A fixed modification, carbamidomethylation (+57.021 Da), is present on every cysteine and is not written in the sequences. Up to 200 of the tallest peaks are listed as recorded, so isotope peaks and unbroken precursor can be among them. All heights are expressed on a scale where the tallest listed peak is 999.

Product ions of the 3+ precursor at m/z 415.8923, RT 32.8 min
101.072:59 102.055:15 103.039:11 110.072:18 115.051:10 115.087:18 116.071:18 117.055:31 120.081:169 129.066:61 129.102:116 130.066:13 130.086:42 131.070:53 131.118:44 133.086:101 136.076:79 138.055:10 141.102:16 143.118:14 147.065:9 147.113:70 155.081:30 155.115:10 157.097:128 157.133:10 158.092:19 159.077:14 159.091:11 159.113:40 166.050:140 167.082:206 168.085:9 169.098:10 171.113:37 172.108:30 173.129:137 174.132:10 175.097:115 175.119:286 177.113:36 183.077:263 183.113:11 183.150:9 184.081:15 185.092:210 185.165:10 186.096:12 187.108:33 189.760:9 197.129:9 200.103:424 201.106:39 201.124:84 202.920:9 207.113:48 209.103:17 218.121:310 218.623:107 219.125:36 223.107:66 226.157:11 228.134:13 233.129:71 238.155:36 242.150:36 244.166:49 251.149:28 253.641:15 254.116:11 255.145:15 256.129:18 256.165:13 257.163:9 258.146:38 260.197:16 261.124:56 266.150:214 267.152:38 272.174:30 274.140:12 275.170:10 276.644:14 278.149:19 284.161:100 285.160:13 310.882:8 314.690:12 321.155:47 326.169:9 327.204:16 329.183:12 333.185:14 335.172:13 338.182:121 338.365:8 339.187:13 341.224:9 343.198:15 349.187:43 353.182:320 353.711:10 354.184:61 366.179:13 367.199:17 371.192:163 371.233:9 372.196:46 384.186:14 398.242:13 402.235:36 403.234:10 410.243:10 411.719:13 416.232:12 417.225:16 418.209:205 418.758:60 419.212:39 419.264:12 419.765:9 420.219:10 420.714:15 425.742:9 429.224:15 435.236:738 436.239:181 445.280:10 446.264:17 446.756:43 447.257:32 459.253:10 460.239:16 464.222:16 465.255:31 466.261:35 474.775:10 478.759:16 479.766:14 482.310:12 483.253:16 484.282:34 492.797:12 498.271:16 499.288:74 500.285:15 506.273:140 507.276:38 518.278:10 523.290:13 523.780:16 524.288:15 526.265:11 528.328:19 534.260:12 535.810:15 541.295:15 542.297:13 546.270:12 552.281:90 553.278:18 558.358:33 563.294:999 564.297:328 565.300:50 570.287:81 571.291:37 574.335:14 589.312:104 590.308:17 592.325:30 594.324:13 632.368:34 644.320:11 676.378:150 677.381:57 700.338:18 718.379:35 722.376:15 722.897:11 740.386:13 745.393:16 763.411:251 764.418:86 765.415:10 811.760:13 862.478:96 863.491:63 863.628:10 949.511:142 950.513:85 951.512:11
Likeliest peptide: AQPSVSLGAPYR (confidence 0.99)
Chemical formula: C55H88N16O17 | Monoisotopic mass: 1244.6513 Da | Mass error: +3.0 ppm | Bonds covered: 10 of 11 | Organism: Homo sapiens | Observed mass: 1244.655 Da | Residues the ladder does not order: A1-Q2
Peak labels: 101.072 Imm-Q | 129.066 internal GA | 136.076 Imm-Y | 141.102 internal AP-CO | 143.118 internal LG-CO | 157.097 internal PS-CO | 158.092 y1-NH3 | 159.113 internal SV-CO | 167.082 internal PS-H2O | 168.085 internal PS-H2O isotope | 169.098 internal AP | 171.113 internal LG | 172.108 a2 | 173.129 internal SL-CO | 174.132 internal SL-CO isotope | 175.119 y1 | 183.077 b2-NH3 | 183.113 internal SL-H2O | 184.081 b2-NH3 isotope | 185.092 internal PS | 186.096 internal PS isotope | 187.108 internal SV | 200.103 b2 | 201.106 b2 isotope | 201.124 internal SL | 218.121 y3 2+ | 218.623 y3 2+ isotope | 219.125 y3 2+ 2nd isotope | 233.129 internal PY-CO | 242.150 internal LGA | 253.641 y4 2+ | 256.129 internal SVS-H2O | 258.146 internal SLG | 261.124 internal PY | 266.150 internal PSV-H2O | 267.152 internal PSV-H2O isotope | 274.140 internal SVS | 284.161 internal PSV | 321.155 y2-NH3 | 329.183 internal SLGA | 338.182 y2 | 339.187 y2 isotope | 366.179 b4-H2O | 371.192 internal PSVS | 372.196 internal PSVS isotope | 384.186 b4 | 417.225 y3-H2O | 418.209 y3-NH3 | 419.212 y3-NH3 isotope | 420.219 y3-NH3 2nd isotope | 435.236 y3 | 436.239 y3 isotope | 483.253 b5 | 506.273 y4 | 507.276 y4 isotope | 541.295 internal PSVSLG | 542.297 a6 | 546.270 y5-NH3 | 552.281 b6-H2O | 563.294 y5 | 564.297 y5 isotope | 565.300 y5 2nd isotope | 570.287 b6 | 571.291 b6 isotope | 676.378 y6 | 677.381 y6 isotope | 745.393 y7-H2O | 763.411 y7 | 764.418 y7 isotope | 765.415 y7 2nd isotope | 862.478 y8 | 949.511 y9 | 950.513 y9 isotope | 951.512 y9 2nd isotope

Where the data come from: Sample species: Homo sapiens. Digestion was done with trypsin. Peptides were fragmented with HCD.